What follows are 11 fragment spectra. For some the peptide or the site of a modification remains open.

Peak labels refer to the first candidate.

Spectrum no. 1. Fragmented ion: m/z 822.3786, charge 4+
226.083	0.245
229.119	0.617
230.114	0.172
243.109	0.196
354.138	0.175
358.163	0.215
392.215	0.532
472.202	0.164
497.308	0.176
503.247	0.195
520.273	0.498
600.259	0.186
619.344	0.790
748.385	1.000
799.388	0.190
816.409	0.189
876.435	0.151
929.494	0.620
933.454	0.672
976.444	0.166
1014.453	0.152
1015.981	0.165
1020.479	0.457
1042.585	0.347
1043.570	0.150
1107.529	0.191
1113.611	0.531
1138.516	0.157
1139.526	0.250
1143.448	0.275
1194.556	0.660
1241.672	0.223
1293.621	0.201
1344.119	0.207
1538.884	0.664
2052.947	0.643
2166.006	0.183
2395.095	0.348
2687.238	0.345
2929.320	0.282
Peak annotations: 392.215 [y4], 520.273 [y5 +Q], 619.344 [y6 +V], 748.385 [y7 +E], 876.435 [y8 +Q], 933.454 [y9 +G], 1020.479 [y10 +S], 1107.529 [y11 +S], 1194.556 [y12 +S], 1293.621 [y13 +V], 976.444 [y18(2+)], 2052.947 [y19 +T], 2166.006 [y20 +I], 2395.095 [y22 +TQ], 2687.238 [y24 +YE], 1344.119 [y24(2+)], 2929.320 [y26 +NQ], 229.119 [b2 +DI], 358.163 [b3 +E], 472.202 [b4 +N], 600.259 [b5 +Q], 503.247 [y5-NH3], 230.114 [int TQ], 243.109 [int NQ]
Candidate peptides: {"DIENQYETQITQIEHEVSSSGQEVQSSAK plus a sodium ion in place of a proton (+21.982 Da), site not determined": "probable, 90%"}
Protein match: Keratin, type I cytoskeletal 9 (KRT9, P35527)
Protein positions: 340-368
Precursor neutral mass: 3285.485 Da

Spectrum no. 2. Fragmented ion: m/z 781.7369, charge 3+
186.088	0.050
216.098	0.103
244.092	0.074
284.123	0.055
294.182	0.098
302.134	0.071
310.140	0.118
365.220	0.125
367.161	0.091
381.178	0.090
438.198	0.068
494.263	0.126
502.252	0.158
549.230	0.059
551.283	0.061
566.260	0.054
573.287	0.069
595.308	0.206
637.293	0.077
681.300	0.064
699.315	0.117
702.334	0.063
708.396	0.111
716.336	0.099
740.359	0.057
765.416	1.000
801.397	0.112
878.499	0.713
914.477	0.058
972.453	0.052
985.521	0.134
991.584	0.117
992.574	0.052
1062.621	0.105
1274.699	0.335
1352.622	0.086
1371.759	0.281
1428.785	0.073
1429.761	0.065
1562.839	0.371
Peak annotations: 502.252 [y4], 573.287 [y5 +A], 702.334 [y6 +E], 801.397 [y7 +V], 914.477 [y8 +I], 985.521 [y9 +A], 244.092 [b2 +[Carbamidomethyl]-DA], 740.359 [b8-H2O], 216.098 [a2]
Candidate peptides: {"[Carbamidomethyl]-DASGVASLLGTTEVAIVEAPEEK": "outside chance, 25%", "D[Carbamidomethyl]ASGVASLLGTTEVAIVEAPEEK": "outside chance, 10%"}
The fragments leave the site open.
Precursor neutral mass: 2342.189 Da

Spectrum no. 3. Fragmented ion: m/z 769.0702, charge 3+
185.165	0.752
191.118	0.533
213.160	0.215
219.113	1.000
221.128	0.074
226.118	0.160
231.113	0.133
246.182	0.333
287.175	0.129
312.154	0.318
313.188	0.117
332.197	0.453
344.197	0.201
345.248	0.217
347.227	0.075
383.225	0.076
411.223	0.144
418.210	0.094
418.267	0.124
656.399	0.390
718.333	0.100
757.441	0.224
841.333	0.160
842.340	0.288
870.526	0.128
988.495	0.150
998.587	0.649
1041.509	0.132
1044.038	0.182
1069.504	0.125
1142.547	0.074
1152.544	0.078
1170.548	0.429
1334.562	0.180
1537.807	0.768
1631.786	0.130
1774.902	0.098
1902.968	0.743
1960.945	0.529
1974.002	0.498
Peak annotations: no ion series assigned
Candidate peptides: unidentified
Precursor neutral mass: 2304.189 Da

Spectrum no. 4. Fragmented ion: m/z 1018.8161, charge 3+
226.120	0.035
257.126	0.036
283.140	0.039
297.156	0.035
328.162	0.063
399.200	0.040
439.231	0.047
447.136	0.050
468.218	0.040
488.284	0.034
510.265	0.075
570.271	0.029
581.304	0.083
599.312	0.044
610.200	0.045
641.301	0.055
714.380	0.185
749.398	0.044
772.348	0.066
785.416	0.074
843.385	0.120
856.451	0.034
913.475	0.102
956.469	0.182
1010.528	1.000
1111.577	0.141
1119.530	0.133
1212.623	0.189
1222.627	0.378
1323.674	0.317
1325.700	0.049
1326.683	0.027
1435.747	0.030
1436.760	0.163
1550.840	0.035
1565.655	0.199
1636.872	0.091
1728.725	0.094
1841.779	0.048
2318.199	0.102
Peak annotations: 488.284 [y4], 714.380 [y6 +PE], 785.416 [y7 +A], 856.451 [y8 +A], 913.475 [y9 +G], 1010.528 [y10 +P], 1111.577 [y11 +T], 1212.623 [y12 +T], 1325.700 [y13 +L], 570.271 [b5], 641.301 [b6 +A], 772.348 [b7 +M], 843.385 [b8 +A], 956.469 [b9 +L], 1119.530 [b10 +Y], 1565.655 [b14], 1728.725 [b15 +Y], 599.312 [y5-H2O], 226.120 [int PGA], 297.156 [int PGAA], 447.136 [int TDDD]
Candidate peptides: {"DFIGHAMALYTDDDYLTTPGAAPEAIER isolated at M+1": "secure, 99%"}
Modified residues: none
Formula: C135H201N33O46S
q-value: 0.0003
Protein match: Rab GDP dissociation inhibitor (BJF96_g142, A0A2J8CHB7)
Protein positions: 192-219
Precursor neutral mass: 3053.426 Da (M+1 peak)
Residues whose order the peaks leave open: D1-H5, T11-D14, P23-E24, A25-R28

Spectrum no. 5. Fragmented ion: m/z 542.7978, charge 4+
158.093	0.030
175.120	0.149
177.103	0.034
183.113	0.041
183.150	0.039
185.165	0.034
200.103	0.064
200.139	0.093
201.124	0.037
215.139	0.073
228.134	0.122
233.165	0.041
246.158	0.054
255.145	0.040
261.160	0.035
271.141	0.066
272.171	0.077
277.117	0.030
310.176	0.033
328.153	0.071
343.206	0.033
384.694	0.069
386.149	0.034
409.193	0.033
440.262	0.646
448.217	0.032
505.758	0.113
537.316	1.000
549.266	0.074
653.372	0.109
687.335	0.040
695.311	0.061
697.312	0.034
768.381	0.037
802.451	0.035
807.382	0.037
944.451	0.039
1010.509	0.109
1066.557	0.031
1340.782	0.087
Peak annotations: 175.120 [y1 +R], 272.171 [y2 +P], 343.206 [y3 +A], 440.262 [y4 +P], 537.316 [y5 +P], 687.335 [b6], 158.093 [y1-NH3], 255.145 [y2-NH3], 310.176 [y6-NH3(2+)], 328.153 [b3-NH3], 215.139 [int LT], 277.117 [int FE]
Candidate peptides: {"TKDNN[Deamidated]LLGKFELTGVPPAPR": "uncertain, 40%", "TKDN[Deamidated]NLLGKFELTGVPPAPR": "uncertain, 40%"}
The fragments leave the site open.
Precursor neutral mass: 2167.162 Da

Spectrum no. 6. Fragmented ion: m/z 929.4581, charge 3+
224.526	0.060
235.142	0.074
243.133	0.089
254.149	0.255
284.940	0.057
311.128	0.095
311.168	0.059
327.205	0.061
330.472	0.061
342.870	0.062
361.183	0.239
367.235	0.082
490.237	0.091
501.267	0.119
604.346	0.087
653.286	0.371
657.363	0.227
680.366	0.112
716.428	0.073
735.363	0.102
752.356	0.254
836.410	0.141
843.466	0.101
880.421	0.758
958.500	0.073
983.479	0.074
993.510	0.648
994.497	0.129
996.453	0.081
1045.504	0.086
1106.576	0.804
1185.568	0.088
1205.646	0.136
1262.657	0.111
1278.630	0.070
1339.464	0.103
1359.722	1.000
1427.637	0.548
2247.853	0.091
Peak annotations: 361.183 [y3 +GER], 653.286 [y5 +YE], 752.356 [y6 +V], 880.421 [y7 +Q], 993.510 [y8 +I], 1106.576 [y9 +L], 1205.646 [y10 +V], 1262.657 [y11 +G], 1359.722 [y12 +P], 680.366 [y12(2+)], 501.267 [b4], 735.363 [b6 +FS], 836.410 [b7 +T], 983.479 [b8 +F], 1427.637 [b12], 254.149 [int PGV], 367.235 [int PGVL]
Candidate peptides: {"[Carbamidomethyl]-KSEVFSTFSDNQPGVLIQVYEGER": "uncertain, 60%", "K[Carbamidomethyl]SEVFSTFSDNQPGVLIQVYEGER": "outside chance, 10%"}
The fragments leave the site open.
Precursor neutral mass: 2785.352 Da

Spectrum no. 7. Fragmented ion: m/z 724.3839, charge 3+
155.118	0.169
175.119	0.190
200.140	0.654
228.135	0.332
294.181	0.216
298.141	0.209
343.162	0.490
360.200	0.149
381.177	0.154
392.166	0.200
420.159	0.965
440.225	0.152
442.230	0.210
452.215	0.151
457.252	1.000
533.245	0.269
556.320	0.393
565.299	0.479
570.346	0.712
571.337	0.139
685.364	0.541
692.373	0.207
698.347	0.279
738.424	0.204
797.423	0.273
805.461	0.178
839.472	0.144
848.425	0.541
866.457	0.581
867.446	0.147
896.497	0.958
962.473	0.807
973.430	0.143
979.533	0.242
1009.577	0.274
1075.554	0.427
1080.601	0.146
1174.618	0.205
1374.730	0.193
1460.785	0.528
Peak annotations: 175.119 [y1 +R], 360.200 [y3 +AN], 457.252 [y4 +P], 685.364 [y6 +DL], 848.425 [y7 +Y], 962.473 [y8 +N], 1075.554 [y9 +I], 1174.618 [y10 +V], 1374.730 [y12 +SL], 228.135 [b2 +[Carbamidomethyl]-GI], 343.162 [b3 +D], 442.230 [b4 +V], 698.347 [b6 +QQ], 797.423 [b7 +V], 440.225 [y4-NH3], 200.140 [a2]
Candidate peptides: {"[Carbamidomethyl]-GIDVQQVSLVINYDLPANR": "favoured, 65%"}
Precursor neutral mass: 2170.130 Da

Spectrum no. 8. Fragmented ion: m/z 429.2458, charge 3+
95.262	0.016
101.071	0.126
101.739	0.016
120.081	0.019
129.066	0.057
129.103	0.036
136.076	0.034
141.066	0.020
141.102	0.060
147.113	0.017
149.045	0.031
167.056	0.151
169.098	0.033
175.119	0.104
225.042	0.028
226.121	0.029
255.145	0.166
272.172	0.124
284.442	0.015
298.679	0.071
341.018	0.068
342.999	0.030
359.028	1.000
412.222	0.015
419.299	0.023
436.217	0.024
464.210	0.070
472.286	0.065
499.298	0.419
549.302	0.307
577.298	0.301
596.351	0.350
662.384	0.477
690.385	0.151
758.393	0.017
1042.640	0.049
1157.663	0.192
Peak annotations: no ion series assigned
Candidate peptides: no confident match
Precursor neutral mass: 1284.716 Da

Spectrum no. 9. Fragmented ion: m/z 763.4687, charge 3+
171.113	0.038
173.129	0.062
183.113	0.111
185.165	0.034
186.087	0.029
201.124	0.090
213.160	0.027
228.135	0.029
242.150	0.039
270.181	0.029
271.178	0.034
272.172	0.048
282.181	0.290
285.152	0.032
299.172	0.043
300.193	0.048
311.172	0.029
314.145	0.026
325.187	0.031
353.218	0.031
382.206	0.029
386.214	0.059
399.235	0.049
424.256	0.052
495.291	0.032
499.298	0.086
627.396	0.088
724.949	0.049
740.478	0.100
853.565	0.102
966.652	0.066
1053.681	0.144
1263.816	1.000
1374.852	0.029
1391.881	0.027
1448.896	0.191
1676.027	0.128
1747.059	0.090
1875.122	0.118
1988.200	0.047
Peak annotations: 272.172 [y2 +PR], 386.214 [y3 +N], 499.298 [y4 +L], 627.396 [y5 +K], 740.478 [y6 +L], 853.565 [y7 +L], 966.652 [y8 +L], 1053.681 [y9 +S], 1263.816 [y11 +PL], 1391.881 [y12 +Q], 1448.896 [y13 +G], 724.949 [y13(2+)], 1676.027 [y16 +GGI], 1747.059 [y17 +A], 1875.122 [y19 +GA], 1988.200 [y20 +L], 201.124 [b2 +VT], 300.193 [b3 +V], 1374.852 [y12-NH3], 183.113 [b2-H2O], 282.181 [b3-H2O], 173.129 [a2], 171.113 [int LG], 185.165 [int VL-CO], 186.087 [int GQ], 213.160 [int VL], 228.135 [int LN], 242.150 [int LGA], 270.181 [int VLG], 299.172 [int IGQ], 325.187 [int LNP]
Candidate peptides: {"VTVLGAAGGIGQPLSLLLKLNPR isolated at M+1": "secure, 99%"}
Modified residues: none
Formula: C104H183N29O28
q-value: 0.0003
Protein match: Malate dehydrogenase (BJF96_g5591, A0A2J8CJ05)
Protein positions: 21-43
Precursor neutral mass: 2287.384 Da (M+1 peak)
Residues whose order the peaks leave open: V1-T2, G5-A6, G8-I10, P13-L14, P22-R23

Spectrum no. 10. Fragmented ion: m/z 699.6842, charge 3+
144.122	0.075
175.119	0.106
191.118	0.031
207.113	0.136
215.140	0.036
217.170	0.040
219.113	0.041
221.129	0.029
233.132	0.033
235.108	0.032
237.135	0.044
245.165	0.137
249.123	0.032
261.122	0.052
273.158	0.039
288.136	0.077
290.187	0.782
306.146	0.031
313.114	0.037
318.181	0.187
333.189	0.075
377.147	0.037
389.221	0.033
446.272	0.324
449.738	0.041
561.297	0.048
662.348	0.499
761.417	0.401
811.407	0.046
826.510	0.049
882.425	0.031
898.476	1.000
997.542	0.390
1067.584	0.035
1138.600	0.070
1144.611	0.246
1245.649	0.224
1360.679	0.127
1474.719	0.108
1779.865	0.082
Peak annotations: 175.119 [y1 +R], 333.189 [y3 +TG], 446.272 [y4 +L], 561.297 [y5 +D], 662.348 [y6 +T], 761.417 [y7 +V], 898.476 [y8 +H], 449.738 [y8(2+)], 997.542 [y9 +V], 1144.611 [y10 +F], 1245.649 [y11 +T], 1360.679 [y12 +D], 1474.719 [y13 +N], 811.407 [y14(2+) +F], 1779.865 [y16 +AS], 318.181 [b2 +[Carbamidomethyl]-IF], 389.221 [b3 +A], 290.187 [a2], 191.118 [int FA-CO], 207.113 [int SF-CO], 215.140 [int LT], 219.113 [int FA], 221.129 [int TF-CO], 235.108 [int SF], 237.135 [int VH], 249.123 [int TF], 288.136 [int FAS-H2O], 306.146 [int FAS], 377.147 [int FND]
Candidate peptides: {"[Carbamidomethyl]-IFASFNDTFVHVTDLTGR": "favoured, 70%"}
Precursor neutral mass: 2096.031 Da

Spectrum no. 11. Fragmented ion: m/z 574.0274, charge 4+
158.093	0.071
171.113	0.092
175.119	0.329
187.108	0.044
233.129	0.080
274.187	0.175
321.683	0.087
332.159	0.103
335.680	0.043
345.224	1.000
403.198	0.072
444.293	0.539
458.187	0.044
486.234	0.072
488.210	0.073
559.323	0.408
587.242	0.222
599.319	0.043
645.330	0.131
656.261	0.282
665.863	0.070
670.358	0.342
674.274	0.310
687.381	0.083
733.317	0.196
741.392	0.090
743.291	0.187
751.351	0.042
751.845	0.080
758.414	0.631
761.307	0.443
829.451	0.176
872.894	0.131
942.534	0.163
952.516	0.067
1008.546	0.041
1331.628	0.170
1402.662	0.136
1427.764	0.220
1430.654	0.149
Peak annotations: no ion series assigned
Candidate peptides: unidentified
Precursor neutral mass: 2292.080 Da

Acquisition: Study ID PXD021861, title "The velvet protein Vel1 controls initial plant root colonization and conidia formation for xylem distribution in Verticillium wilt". Species sampled: Verticillium dahliae JR2. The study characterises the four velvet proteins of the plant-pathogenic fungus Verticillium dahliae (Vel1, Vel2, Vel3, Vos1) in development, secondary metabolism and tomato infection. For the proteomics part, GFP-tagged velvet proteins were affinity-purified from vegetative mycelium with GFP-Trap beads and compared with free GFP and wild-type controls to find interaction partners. Digested with trypsin. Instrument for these spectra: Q Exactive HF. Note that fragments of known charge are reported as if singly charged.